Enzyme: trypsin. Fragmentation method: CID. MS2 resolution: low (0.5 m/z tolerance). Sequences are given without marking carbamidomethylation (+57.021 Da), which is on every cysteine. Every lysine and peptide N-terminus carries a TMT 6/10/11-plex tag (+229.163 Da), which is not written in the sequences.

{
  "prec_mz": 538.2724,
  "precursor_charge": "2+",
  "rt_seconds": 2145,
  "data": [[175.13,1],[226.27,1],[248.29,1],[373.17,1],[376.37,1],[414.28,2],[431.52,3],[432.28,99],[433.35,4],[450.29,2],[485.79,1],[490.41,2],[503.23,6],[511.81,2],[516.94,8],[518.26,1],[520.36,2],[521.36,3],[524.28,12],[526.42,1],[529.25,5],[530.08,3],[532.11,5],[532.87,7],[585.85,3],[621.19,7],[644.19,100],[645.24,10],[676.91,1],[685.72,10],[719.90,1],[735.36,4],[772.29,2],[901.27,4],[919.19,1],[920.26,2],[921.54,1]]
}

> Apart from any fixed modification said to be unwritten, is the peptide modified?
None to report.

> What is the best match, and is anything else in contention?
- SDPGWER | good

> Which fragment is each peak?
mz,ion
490.41,y3 +WER
644.19,y5 +PG
432.28,b2 +SD
901.27,b6
433.35,b2 iso1
645.24,y5 iso1

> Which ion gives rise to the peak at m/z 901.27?
Assignment for m/z 901.27: b6, i.e. the first 6 residues (SDPGWE), charge 1+.

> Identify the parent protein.
Misshapen-like kinase 1 (Mink1, Q9JM52), residues 706 to 712.